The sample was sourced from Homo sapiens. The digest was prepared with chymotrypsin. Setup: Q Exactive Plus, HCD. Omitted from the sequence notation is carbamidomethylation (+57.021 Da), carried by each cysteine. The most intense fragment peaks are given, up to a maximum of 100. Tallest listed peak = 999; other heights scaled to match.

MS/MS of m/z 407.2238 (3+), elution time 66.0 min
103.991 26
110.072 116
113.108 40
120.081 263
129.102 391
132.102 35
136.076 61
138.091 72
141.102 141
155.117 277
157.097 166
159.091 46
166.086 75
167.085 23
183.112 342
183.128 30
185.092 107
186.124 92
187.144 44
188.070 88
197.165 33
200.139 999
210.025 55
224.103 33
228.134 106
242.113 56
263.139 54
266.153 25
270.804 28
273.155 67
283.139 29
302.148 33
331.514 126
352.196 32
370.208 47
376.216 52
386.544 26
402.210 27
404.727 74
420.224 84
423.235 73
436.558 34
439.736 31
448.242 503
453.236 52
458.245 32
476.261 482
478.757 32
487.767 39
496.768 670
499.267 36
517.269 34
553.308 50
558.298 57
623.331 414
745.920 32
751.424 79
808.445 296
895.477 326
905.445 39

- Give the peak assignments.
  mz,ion
166.09,y1 +F
476.26,y4 +PRG
623.33,y5 +F
751.42,y6 +K
376.22,y6(2+)
808.45,y7 +G
404.73,y7(2+)
895.48,y8 +S
448.24,y8(2+)
496.77,y9(2+) +P
331.51,y9(3+)
553.31,y10(2+) +L
228.13,b2 +NL
487.77,y9-18(2+)
200.14,a2
157.10,int(PS-28)
185.09,int(PS)
186.12,int(GK)
224.10,int(PSG-18)
242.11,int(PSG)
273.16,int(SGK)
370.21,int(PSGK)
420.22,int(SGKF)
120.08,imm(F)

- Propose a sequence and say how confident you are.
  NLPSGKFPRGF [high, 99%]